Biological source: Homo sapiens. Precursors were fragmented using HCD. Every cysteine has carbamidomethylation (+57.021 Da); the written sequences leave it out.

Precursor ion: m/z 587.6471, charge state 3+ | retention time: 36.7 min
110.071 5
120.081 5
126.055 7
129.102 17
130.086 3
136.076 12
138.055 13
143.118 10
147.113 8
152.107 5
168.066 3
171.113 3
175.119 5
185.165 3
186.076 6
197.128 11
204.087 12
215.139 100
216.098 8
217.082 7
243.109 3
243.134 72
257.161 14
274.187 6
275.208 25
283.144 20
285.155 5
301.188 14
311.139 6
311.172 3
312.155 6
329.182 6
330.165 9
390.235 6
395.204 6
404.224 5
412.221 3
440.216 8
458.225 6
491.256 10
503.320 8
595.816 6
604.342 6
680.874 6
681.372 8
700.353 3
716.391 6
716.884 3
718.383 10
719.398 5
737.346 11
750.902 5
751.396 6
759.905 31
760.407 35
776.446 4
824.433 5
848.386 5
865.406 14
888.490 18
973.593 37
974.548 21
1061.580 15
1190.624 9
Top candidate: LESAGIESPTSSVLDKK (confidence 99%)
Modifications: none; Explained intensity: 61%; Bond coverage: 13 of 16; Protein match: Volume-regulated anion channel subunit LRRC8B (LRRC8B, Q6P9F7)
Peak assignments:
215.139 a(2)
243.134 b(2)
760.407 y(15)^2 M+1
759.905 y(15)^2
275.208 y(2)
974.548 y(9)
129.102 y(1)-H2O
1061.580 y(10)
143.118 int. GI-CO
1190.624 y(11)
330.165 b(3)
681.372 y(13)^2 M+1
216.098 int. SAG
503.320 y(4)
147.113 y(1)
440.216 b(5)-H2O
217.082 int. ES
680.874 y(13)^2
390.235 y(3)
458.225 b(5)
751.396 y(15)-NH3^2
312.155 b(3)-H2O
329.182 int. SAGI
595.816 y(11)^2
716.391 y(14)^2
824.433 y(16)^2
750.902 y(15)-H2O^2
776.446 y(7)
700.353 b(7)
130.086 y(1)-NH3
171.113 int. GI